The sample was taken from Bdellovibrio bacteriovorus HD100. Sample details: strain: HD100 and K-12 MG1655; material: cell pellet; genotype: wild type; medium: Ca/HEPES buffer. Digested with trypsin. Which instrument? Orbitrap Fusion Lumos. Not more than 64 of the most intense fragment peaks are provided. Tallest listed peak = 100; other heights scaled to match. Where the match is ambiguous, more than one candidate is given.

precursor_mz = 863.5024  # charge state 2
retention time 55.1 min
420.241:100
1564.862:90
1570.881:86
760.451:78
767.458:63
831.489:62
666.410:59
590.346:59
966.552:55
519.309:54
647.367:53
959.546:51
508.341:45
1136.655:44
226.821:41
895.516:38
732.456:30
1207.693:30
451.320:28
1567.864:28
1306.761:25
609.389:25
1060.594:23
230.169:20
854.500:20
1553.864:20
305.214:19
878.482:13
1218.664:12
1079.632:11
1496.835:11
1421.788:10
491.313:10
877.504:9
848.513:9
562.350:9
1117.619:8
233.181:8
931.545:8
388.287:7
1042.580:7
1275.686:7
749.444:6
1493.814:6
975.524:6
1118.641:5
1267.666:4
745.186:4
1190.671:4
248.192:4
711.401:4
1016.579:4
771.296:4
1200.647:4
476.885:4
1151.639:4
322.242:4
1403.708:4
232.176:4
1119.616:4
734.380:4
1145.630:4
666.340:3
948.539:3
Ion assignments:
451.320 y1
508.341 y2
609.389 y3
666.410 y4
767.458 y5
895.516 y6
966.552 y7
1079.632 y8
1136.655 y9
1207.693 y10
1306.761 y11
420.241 b1
519.309 b2
590.346 b3
647.367 b4
760.451 b5
831.489 b6
959.546 b7
1060.594 b8
1117.619 b9
1218.664 b10
1275.686 b11
749.444 y5-H2O
877.504 y6-H2O
878.482 y6-NH3
948.539 y7-H2O
1118.641 y9-H2O
1190.671 y10-NH3
1042.580 b8-H2O
1200.647 b10-H2O
491.313 a2
562.350 a3
732.456 a5
854.500 p-H2O²⁺
305.214 intact tag
Proposed peptide: (tmtpro)-DVAGLAQTGTGK(tmtpro)
P(correct): 99%
Close rivals: none
Mods: a TMTpro tag on the N-terminus and a TMTpro tag on K12
Molecular formula: C62[13C]14H130N16[15N]4O24
Monoisotopic mass: 1724.9918 Da
Explained intensity: 72%
Backbone bonds with an ion: 11 of 11
Protein's organism: Bdellovibrio bacteriovorus
Observed mass: 1724.990 Da